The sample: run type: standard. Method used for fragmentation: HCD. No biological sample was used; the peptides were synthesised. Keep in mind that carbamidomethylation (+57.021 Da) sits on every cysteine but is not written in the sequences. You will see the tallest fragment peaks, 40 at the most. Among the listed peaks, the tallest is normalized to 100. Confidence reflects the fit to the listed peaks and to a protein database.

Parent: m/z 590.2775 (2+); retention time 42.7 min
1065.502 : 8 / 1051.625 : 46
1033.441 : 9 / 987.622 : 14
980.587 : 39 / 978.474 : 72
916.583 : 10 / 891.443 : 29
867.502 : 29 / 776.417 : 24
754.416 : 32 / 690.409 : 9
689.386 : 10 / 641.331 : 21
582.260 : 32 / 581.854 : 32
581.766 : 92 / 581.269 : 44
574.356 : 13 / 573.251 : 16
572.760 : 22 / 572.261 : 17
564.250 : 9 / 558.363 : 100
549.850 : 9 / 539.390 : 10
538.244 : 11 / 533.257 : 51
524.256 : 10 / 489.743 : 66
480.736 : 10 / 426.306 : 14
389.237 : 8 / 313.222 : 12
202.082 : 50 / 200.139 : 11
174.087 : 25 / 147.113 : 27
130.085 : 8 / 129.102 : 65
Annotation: 147.113 is y1 +K, 389.237 is y3 +LE, 574.356 is y5 +GK, 689.386 is y6 +D, 776.417 is y7 +S, 891.443 is y8 +D, 978.474 is y9 +S, 489.743 is y9^2+, 1065.502 is y10 +S, 533.257 is y10^2+, 202.082 is b2 +NS, 1033.441 is b10, 129.102 is y1-H2O, 130.085 is y1-NH3, 480.736 is y9-H2O^2+, 524.256 is y10-H2O^2+, 174.087 is a2, 581.269 is prec-H2O^2+, 581.766 is prec-NH3^2+
Possible identities:
1) NSSDSDGKLEK	99%
Modifications: none
Elemental formula: C46H78N14O22
Theoretical neutral mass: 1178.5415 Da
Precursor mass error: -0.9 ppm
Explained intensity: 56%
Observed mass: 1178.540 Da